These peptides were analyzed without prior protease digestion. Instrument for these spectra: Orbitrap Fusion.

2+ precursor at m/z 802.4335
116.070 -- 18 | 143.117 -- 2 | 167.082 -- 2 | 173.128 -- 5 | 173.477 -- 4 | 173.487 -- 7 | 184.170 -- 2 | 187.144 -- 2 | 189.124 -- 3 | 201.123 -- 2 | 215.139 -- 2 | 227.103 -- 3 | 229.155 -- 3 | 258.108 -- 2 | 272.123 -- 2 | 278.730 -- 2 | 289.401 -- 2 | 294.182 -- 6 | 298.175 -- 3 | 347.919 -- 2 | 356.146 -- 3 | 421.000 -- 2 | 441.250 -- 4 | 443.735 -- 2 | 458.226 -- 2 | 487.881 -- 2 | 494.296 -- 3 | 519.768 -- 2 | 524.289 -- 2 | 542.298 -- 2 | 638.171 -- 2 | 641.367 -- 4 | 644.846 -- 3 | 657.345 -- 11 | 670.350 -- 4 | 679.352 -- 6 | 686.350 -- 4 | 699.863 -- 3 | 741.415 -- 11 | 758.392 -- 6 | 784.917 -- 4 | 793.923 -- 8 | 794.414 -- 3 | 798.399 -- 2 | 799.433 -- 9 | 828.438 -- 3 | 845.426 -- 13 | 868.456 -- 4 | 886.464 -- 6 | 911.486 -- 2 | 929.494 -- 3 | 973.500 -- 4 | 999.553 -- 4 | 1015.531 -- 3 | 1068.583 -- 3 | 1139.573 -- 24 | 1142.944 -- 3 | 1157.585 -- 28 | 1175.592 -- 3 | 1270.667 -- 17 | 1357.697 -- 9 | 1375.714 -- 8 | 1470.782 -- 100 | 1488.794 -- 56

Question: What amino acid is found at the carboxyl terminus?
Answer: Proline, written P.

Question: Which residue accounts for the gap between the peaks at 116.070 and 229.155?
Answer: Subtraction gives 113.085, which matches the residue mass of leucine or isoleucine (L/I) (113.084).

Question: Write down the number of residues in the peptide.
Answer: The peptide has 16 residues.

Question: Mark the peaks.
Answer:
y1+	116.070
y2+	229.155
b2+	201.123
b3+	298.175
b5+	494.296
b6+	641.367
b9+	886.464
b10+	999.553
b14+	1375.714
b15+	1488.794
b9-H2O+	868.456
b11-H2O+	1068.583
b14-H2O+	1357.697
b15-H2O+	1470.782
a2+	173.128
parent-NH3++	793.923
int. TL-CO	187.144
int. TL	215.139
int. PPV	294.182
int. PPVF	441.250
int. PPVFT	542.298

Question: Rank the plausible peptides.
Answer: {"SLPPVFTSGLSSTTLP": "99%"}